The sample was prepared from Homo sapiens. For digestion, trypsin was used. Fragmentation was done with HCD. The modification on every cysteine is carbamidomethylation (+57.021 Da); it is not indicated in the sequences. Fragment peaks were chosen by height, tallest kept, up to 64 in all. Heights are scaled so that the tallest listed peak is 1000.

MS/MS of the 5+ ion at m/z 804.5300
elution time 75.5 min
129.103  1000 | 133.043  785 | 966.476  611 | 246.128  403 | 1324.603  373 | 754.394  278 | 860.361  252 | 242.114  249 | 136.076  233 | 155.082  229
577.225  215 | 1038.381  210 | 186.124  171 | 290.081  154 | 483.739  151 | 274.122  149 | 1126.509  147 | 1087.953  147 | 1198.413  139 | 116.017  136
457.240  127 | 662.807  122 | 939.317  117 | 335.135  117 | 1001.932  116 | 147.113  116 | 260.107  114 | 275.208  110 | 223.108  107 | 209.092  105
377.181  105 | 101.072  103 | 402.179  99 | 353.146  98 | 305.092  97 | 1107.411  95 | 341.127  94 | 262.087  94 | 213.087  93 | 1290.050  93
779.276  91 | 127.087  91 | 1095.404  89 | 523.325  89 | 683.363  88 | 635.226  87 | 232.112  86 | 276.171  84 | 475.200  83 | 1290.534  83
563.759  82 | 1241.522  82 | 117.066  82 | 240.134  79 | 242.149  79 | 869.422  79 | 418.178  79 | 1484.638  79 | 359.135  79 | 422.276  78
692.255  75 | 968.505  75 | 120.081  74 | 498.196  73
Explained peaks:
- 147.11: y1 +K
- 275.21: y2 +K
- 422.28: y3 +F
- 523.33: y4 +T
- 683.36: y5 +C
- 754.39: y6 +A
- 869.42: y7 +D
- 966.48: y8 +P
- 483.74: y8++
- 1126.51: y9 +C
- 563.76: y9++
- 1324.60: y11 +PT
- 662.81: y11++
- 1484.64: y12 +C
- 1001.93: y16++
- 1087.95: y18++ +GD
- 1241.52: y21++ +GSY
- 1290.05: y22++ +P
- 860.36: y22+++
- 186.12: b2 +GK
- 475.20: b4 +CE
- 635.23: b5 +C
- 692.26: b6 +G
- 779.28: b7 +S
- 939.32: b8 +C
- 1038.38: b9 +V
- 1198.41: b10 +C
- 129.10: y1-H2O
- 127.09: PG-CO internal
- 155.08: PG internal
- 213.09: PD internal
- 232.11: CV-CO internal
- 242.11: PGS internal
- 242.15: IQ internal
- 246.13: CI-CO internal
- 260.11: CV internal
- 262.09: TC internal
- 274.12: CI internal
- 276.17: FK internal
- 290.08: CE internal
- 305.09: CGS internal
- 402.18: CIQ internal
- 418.18: KCE internal
- 577.23: PGSYGD internal
- 101.07: Q immonium
- 120.08: F immonium
- 133.04: C(cam) immonium
- 136.08: Y immonium
Best hit: GKCECGSCVCIQPGSYGDTCEKCPTCPDACTFKK picked at isotope +1 [high]
Modifications: only the fixed ones; Elemental formula: C160H253N47O58S8; Calculated mass: 4016.6058 Da; Matched intensity: 85%; Taxon: Homo sapiens; Residues whose order the peaks leave open: G1-K2, C3-E4, I11-Q12, G14-Y16, G17-D18, T19-K22, P24-T25